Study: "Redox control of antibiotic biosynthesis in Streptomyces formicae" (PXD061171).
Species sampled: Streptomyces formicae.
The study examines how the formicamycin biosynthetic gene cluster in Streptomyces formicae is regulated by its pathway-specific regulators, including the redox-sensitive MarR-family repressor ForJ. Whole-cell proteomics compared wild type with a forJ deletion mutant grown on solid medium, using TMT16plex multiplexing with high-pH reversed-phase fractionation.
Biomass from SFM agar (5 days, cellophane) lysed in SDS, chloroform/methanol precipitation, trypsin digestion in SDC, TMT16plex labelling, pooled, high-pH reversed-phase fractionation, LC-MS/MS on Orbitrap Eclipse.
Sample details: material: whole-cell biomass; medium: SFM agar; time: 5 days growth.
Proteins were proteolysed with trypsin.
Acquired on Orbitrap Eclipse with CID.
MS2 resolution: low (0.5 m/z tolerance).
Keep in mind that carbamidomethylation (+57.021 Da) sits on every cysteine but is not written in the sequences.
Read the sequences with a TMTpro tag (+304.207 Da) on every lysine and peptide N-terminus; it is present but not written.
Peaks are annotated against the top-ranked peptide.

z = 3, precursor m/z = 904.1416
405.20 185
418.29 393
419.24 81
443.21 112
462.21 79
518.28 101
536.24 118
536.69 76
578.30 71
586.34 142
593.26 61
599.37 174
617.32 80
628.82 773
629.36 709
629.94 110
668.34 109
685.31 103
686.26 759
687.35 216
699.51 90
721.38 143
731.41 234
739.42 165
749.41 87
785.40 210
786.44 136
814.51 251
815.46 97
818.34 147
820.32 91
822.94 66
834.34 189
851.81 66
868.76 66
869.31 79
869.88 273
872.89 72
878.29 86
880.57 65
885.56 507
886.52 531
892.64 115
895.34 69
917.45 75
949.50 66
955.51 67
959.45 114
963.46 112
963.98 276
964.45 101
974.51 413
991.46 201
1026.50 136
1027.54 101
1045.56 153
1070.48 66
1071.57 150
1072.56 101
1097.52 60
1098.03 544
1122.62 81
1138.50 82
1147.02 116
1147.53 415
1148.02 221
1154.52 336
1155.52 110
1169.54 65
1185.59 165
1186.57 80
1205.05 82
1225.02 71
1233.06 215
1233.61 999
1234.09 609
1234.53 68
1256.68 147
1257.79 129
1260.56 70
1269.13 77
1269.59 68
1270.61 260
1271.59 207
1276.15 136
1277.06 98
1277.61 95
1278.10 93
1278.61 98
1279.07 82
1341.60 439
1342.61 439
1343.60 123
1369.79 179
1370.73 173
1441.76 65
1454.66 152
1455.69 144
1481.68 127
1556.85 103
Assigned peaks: 1233.61: b20++, 628.82: b9++, 686.26: y6+, 885.56: b6+, 1342.61: y12+ iso1, 1341.60: y12+, 1147.53: y21++, 418.29: b1+, 963.98: b15++, 1270.61: y11+, 814.51: b5+, 687.35: y6+ iso1, 785.40: y7+, 1271.59: y11+ iso1, 1369.79: b10+, 599.37: y5+, 1370.73: b10+ iso1, 1185.59: b8+, 1454.66: y13+, 1071.57: b7+, 1256.68: b9+, 1455.69: y13+ iso1, 721.38: b11++, 586.34: b3+, 786.44: y7+ iso1, 1026.50: y9+, 1257.79: b9+ iso1, 668.34: y6-H2O+, 1072.56: b7+ iso1, 1027.54: y9+ iso1, 815.46: b5+ iso1, 820.32: y15++, 699.51: b4+, 419.24: b1+ iso1, 1186.57: b8+ iso1, 462.21: y4+, 1269.13: b21++, 578.30: y10++, 880.57: y8-H2O+
Rank 1: LPALDAWNAIADEQLVSHTDAR [0.99]
Modifications: only the fixed ones | Elemental formula: C113[13C]7H189N31[15N]2O38 | Calculated monoisotopic mass: 2709.4047 Da | Backbone bonds with an ion: 18 of 21 | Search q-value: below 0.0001 | Precursor neutral mass: 2709.403 Da | Order not fixed by the main ion series: P2-A3, Q14-L15, T19-D20